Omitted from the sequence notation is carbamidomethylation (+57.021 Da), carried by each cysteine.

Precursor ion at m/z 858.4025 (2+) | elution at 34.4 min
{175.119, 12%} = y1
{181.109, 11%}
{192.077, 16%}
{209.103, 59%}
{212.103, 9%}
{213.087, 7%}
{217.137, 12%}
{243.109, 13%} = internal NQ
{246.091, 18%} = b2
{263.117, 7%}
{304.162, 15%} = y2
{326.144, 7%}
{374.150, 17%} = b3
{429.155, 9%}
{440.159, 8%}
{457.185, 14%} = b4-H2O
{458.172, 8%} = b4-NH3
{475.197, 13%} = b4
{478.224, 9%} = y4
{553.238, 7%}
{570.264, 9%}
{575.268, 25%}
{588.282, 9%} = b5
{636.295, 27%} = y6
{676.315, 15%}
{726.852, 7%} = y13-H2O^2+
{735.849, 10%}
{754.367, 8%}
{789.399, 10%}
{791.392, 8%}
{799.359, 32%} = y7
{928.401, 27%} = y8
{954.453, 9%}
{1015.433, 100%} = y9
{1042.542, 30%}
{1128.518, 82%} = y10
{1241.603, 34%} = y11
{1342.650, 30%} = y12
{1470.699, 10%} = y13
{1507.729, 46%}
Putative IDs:
* MNQTLLSEYGTSSER | near certain
Mods: none; Explained intensity: 60%; Cleavages seen: 11 of 14; Order not fixed by the main ion series: M1-N2, G10-T11

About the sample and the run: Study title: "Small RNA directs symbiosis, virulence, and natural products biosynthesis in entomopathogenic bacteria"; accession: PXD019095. Sampled organism(s): Photorhabdus laumondii. The protease used was trypsin. The experiment used Q Exactive as its mass spectrometer.